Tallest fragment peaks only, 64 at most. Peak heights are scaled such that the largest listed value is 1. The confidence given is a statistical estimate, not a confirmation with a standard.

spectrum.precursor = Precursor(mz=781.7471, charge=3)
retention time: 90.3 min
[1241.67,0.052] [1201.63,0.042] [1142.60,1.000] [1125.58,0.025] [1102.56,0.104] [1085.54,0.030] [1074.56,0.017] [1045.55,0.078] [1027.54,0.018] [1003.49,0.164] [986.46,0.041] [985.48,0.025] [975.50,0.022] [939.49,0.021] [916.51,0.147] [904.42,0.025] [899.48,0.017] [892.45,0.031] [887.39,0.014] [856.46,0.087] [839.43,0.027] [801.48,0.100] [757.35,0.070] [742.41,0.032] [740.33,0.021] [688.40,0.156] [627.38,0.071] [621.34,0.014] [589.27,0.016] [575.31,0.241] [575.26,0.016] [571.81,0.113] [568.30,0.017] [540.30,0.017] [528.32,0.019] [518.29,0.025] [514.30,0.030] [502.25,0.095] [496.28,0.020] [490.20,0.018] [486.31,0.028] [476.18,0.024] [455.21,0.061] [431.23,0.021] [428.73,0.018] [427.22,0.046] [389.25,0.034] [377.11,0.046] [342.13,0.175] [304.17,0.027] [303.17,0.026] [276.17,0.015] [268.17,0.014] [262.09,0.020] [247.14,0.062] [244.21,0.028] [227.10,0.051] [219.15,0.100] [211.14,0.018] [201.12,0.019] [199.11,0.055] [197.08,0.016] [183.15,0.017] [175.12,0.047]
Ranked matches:
1. VFGPLLDNM(+15.99)VVPEDILGELTR	0.99
Monoisotopic mass: 2342.2192 Da | Precursor error: +0.1 ppm | Explained intensity: 87% | Bonds covered: 18 of 20 | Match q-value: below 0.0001 | Order not shown by the fragments: V1-F2, P4-L5
Fragment annotation: y1 +R at 175.12, y2 +T at 276.17, y3 +L at 389.25, y4 +E at 518.29, y5 +G at 575.31, y6 +L at 688.40, y7 +I at 801.48, y8 +D at 916.51, y9 +E at 1045.55, y10 +P at 1142.60, y10++ at 571.81, y11 +V at 1241.67, y11++ at 621.34, b2 +VF at 247.14, b3 +G at 304.17, b5 +PL at 514.30, b6 +L at 627.38, b7 +D at 742.41, b8 +N at 856.46, b9 +M(+15.99) at 1003.49, b10 +V at 1102.56, b11 +V at 1201.63, y8-NH3 at 899.48, y9-H2O at 1027.54, y10-NH3 at 1125.58, b8-NH3 at 839.43, b9-CH4SO at 939.49, b9-H2O at 985.48, b9-NH3 at 986.46, b10-NH3 at 1085.54, a2 at 219.15, a5 at 486.31, a9 at 975.50, int(PL-CO) at 183.15, int(PE-CO) at 199.11, int(PL) at 211.14, int(PE) at 227.10, int(NM(+15.99)) at 262.09, int(GPL) at 268.17, int(PED) at 342.13, int(DNM(+15.99)) at 377.11, int(PEDI) at 455.21, int(DNM(+15.99)V) at 476.18, int(LDNM(+15.99)) at 490.20, int(PEDIL) at 568.30

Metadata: Material from Entamoeba histolytica HM-1:IMSS was analysed. The sample: strain: HM-1:IMSS; material: trophozoites; genotype: HA-EhRacM overexpression; treatment: DSP crosslinking; medium: BIS medium; extract: anti-HA co-immunoprecipitation eluate. Digestion: trypsin. Mass spectrometer used: Orbitrap Fusion Lumos.